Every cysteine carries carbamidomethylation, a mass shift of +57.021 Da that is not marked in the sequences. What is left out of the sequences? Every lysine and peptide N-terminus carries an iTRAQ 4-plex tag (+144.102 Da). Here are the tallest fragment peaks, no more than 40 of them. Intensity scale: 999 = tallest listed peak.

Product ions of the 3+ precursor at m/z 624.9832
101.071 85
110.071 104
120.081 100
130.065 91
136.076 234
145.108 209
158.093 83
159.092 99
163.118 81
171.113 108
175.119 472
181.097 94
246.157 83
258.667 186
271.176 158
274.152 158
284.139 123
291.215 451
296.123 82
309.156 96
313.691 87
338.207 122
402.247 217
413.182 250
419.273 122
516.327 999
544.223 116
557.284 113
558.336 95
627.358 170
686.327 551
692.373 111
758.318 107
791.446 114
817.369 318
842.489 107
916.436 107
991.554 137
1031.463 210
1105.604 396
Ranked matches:
1) EPWEMVDPTQPQK (confidence 0.99)
Mods: only the fixed ones
Chemical formula: C78[13C]6H129N19[15N]2O25S
Monoisotopic mass: 1871.9331 Da
Share of listed intensity explained: 63%
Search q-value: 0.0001
Protein match: Normal mucosa of esophagus-specific gene 1 protein (Nmes1, Q810Q5)
Location: 49-61
Taxon: Mus musculus
Observed mass: 1871.928 Da
Specificity: one end was not made by the enzyme
Order not shown by the fragments: P2-W3, P8-Q10
Identified fragments: 101.07 is Imm-Q, 145.11 is whole tag, 159.09 is Imm-W, 246.16 is a1, 258.67 is y3²⁺, 274.15 is b1, 284.14 is internal-PW, 291.22 is y1, 402.25 is y2-NH3, 413.18 is internal-PWE, 419.27 is y2, 516.33 is y3, 544.22 is internal-PWEM, 557.28 is b3, 627.36 is y4-NH3, 686.33 is b4, 758.32 is internal-PWEMVD, 817.37 is b5, 842.49 is y6, 916.44 is b6, 1031.46 is b7

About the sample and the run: The sample was prepared from Mus musculus. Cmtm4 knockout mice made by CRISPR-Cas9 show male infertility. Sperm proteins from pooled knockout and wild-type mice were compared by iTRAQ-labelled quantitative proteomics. Sample conditions: material: sperm; itraq mix: Cmtm4 knockout and wild type. Enzyme used for proteolysis: trypsin. Spectra were acquired on Q Exactive.